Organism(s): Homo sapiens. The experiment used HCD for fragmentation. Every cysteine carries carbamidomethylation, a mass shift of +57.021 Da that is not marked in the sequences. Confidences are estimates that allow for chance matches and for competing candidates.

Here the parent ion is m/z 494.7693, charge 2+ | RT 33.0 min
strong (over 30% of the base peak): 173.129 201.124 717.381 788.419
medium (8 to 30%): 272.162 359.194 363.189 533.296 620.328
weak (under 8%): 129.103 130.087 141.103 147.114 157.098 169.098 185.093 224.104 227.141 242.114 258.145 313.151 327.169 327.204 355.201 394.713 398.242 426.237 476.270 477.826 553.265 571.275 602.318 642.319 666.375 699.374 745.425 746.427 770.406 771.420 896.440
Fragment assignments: 147.114 [y1+], 363.189 [y3+], 476.270 [y4+], 533.296 [y5+], 620.328 [y6+], 717.381 [y7+], 359.194 [y7++], 788.419 [y8+], 394.713 [y8++], 201.124 [b2+], 272.162 [b3+], 129.103 [y1-H2O+], 130.087 [y1-NH3+], 258.145 [y2-H2O+], 602.318 [y6-H2O+], 699.374 [y7-H2O+], 770.406 [y8-H2O+], 173.129 [a2+], 141.103 [AP-CO internal], 157.098 [PS-CO internal], 169.098 [AP internal], 185.093 [PS internal], 224.104 [PSG-H2O internal], 242.114 [PSG internal], 313.151 [APSG internal], 355.201 [PSGI internal], 571.275 [PSGISE internal]
Suggested sequence: SLAPSGISEK
Conf.: 99%
Molecular formula: C42H73N11O16 | Protein: Interleukin-4 receptor subunit alpha (IL4R, P24394) | Protein positions: 779-788 | Observed mass: 987.524 Da | Residues whose order the peaks leave open: S1-L2, S8-E9